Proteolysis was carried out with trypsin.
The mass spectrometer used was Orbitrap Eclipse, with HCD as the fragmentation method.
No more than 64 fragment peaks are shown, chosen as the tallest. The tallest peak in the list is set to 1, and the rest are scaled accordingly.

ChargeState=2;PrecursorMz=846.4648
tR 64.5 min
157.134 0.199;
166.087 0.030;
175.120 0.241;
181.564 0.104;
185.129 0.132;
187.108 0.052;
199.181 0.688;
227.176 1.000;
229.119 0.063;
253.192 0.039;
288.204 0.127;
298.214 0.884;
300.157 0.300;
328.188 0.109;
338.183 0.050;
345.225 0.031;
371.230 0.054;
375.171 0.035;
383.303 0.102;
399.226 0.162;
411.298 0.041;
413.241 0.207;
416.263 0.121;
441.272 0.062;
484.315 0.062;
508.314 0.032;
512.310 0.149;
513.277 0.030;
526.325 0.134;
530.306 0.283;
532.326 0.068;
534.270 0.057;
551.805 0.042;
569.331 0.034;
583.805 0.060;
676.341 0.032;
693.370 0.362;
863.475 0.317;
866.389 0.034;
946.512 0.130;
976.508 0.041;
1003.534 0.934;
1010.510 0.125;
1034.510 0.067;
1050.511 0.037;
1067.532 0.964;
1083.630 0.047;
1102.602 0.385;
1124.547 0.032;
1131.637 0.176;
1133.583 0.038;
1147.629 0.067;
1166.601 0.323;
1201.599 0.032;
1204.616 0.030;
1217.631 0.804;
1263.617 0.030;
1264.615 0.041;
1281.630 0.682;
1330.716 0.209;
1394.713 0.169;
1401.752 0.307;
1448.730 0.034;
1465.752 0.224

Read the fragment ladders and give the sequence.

Given a precursor m/z of 846.4648 and a charge of 2+, the neutral mass equals 1690.915 Da.

y series from the C-terminal end, starting value H2O + H+ (19.018):
y1 175.120: +156.102 = R
y2 288.204: +113.084 = L/I
y3 416.263: +128.059 = Q
y4 530.306: +114.043 = N
y5 693.370: +163.064 = Y
y 863.475: +170.105 = perhaps A + V, or G + L/I (order unknown)
y 1010.510: +147.035 = M(+15.99)
y 1067.532: +57.022 = G
y 1166.601: +99.069 = V
y 1281.630: +115.029 = D
y 1394.713: +113.083 = L/I
y 1465.752: +71.039 = A
From the last y ion up to MH+: 226.17 = perhaps L/I + L/I

Reading the b ions from the N-terminus, with a proton (1.007) as the start:
b2 227.176: +226.169 = perhaps L/I + L/I
b3 298.214: +71.038 = A
b4 411.298: +113.084 = L/I
b5 526.325: +115.027 = D

Reading, N- to C-terminus: [226.169 Da]ALDVGM[Oxidation][170.105 Da]YNQLR (unresolved stretches are given as masses). Read L as L or I.

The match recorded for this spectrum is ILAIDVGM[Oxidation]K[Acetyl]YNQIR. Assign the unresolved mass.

IL accounts for the 226.169 gap (calc. 226.168).
K[Acetyl] accounts for the 170.105 gap (calc. 170.106).
Calculated mass 1690.908 Da; observed 1690.915 Da.

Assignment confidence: secure
Ion assignments: 157.134 is int. LA-CO, 175.120 is y1+, 185.129 is int. LA, 199.181 is a2+, 227.176 is b2+, 229.119 is int. ID, 288.204 is y2+, 298.214 is b3+, 300.157 is int. AID, 328.188 is int. IDV, 375.171 is int. GM[Oxidation]K[Acetyl], 383.303 is a4+, 399.226 is int. AIDV, 411.298 is b4+, 413.241 is int. LAID, 416.263 is y3+, 508.314 is b5-H2O+, 513.277 is y4-NH3+, 526.325 is b5+, 530.306 is y4+, 534.270 is y8++, 551.805 is y9-CH4SO++, 583.805 is y9++, 676.341 is y5-NH3+, 693.370 is y5+, 863.475 is y6+, 946.512 is y7-CH4SO+, 1003.534 is y8-CH4SO+, 1010.510 is y7+, 1050.511 is y8-NH3+, 1067.532 is y8+, 1102.602 is y9-CH4SO+, 1166.601 is y9+, 1217.631 is y10-CH4SO+, 1263.617 is y10-H2O+, 1264.615 is y10-H2O+ isotope, 1281.630 is y10+, 1330.716 is y11-CH4SO+, 1394.713 is y11+, 1401.752 is y12-CH4SO+, 1448.730 is y12-NH3+, 1465.752 is y12+